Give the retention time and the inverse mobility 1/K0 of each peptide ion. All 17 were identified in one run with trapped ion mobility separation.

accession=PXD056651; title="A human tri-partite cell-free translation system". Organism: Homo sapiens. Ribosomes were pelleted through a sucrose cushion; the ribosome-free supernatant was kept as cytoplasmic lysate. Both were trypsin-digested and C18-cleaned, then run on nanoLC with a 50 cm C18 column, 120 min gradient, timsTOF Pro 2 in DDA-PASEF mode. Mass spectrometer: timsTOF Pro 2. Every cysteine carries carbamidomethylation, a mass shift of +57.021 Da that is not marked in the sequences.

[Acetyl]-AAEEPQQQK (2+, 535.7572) RT 15.4 min; 1/K0 = 0.842
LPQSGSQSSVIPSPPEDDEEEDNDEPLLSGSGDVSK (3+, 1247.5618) RT 78.2 min; 1/K0 = 1.123
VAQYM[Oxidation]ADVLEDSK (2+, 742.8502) RT 46.1 min; 1/K0 = 0.995
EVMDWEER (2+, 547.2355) RT 44.5 min; 1/K0 = 0.861
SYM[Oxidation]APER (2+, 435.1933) RT 13.0 min; 1/K0 = 0.762
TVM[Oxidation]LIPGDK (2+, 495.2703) RT 46.4 min; 1/K0 = 0.811
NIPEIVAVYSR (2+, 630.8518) RT 75.8 min; 1/K0 = 0.969
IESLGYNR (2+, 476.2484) RT 29.7 min; 1/K0 = 0.814
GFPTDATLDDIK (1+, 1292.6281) RT 67.6 min; 1/K0 = 1.556
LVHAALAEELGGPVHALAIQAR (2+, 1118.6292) RT 77.0 min; 1/K0 = 1.298
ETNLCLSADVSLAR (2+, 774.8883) RT 70.6 min; 1/K0 = 1.028
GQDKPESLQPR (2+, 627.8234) RT 14.9 min; 1/K0 = 0.906
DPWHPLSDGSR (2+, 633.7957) RT 41.9 min; 1/K0 = 0.915
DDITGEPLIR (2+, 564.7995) RT 58.4 min; 1/K0 = 0.875
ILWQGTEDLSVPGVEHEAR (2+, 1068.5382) RT 77.3 min; 1/K0 = 1.254
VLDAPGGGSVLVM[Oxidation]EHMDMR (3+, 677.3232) RT 70.9 min; 1/K0 = 0.911
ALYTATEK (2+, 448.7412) RT 20.3 min; 1/K0 = 0.767